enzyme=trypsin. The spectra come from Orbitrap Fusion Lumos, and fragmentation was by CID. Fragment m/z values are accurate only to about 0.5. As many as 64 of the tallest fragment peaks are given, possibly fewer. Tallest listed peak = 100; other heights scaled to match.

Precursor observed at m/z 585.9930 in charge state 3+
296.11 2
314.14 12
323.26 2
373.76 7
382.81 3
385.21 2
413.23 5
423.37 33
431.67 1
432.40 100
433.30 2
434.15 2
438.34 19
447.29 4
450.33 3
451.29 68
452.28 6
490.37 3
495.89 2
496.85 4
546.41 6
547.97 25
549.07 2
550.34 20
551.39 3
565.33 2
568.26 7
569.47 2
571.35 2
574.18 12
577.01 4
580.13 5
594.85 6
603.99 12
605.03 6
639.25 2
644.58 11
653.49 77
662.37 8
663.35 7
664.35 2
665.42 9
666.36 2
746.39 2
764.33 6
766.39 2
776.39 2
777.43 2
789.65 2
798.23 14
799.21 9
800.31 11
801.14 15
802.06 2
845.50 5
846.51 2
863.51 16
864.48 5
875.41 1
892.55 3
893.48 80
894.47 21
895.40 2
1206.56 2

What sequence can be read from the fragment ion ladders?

For the precursor at m/z 585.9930 in charge state 3+, the neutral mass is 1754.957 Da.

In the y series, reading runs from the C-terminus and begins at water plus a proton (19.018):
y1 451.29: +432.27 = K(+304.21)
y2 550.34: +99.05 = V
y3 665.42: +115.08 = D
y4 766.39: +100.97 = T
y5 863.51: +97.12 = P
Interval from the last y ion to the full peptide (MH+): 892.45 = tentatively K(+304.21) + R, after taking off the terminal +304.21, order unknown

We read the b series from the N-terminus, starting from a proton (1.007):
b? 764.33: +763.32 = a gap, left open
b? 893.48: +129.15 = E
b? 1206.56: +313.08 = a gap, left open
Delta mass, final b ion to full peptide (MH+ minus water): 531.39 = tentatively K(+304.21) + V, order unknown

So far the sequence reads <763.32>EPTDVK(+304.21), with masses in place of the unread parts.

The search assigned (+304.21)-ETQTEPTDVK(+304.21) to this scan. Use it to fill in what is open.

763.32: (+304.21)-ETQT, 763.404 by calculation
Its calculated mass is 1754.955 Da, and the precursor gives 1754.957.

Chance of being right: 99%
Fragment ions:
  423.37 y5-H2O^2
  432.40 y5^2
  438.34 b5-H2O^2
  447.29 b5^2
  451.29 y1
  452.28 y1 13C
  495.89 b6^2
  496.85 y6^2
  546.41 b7^2
  550.34 y2
  551.39 y2 13C
  594.85 b8-H2O^2
  603.99 b8^2
  644.58 b9-H2O^2
  653.49 b9^2
  665.42 y3
  666.36 y3 13C
  764.33 b4
  766.39 y4
  845.50 y5-H2O
  846.51 y5-H2O 13C
  863.51 y5
  864.48 y5 13C
  893.48 b5
  894.47 b5 13C
  1206.56 b8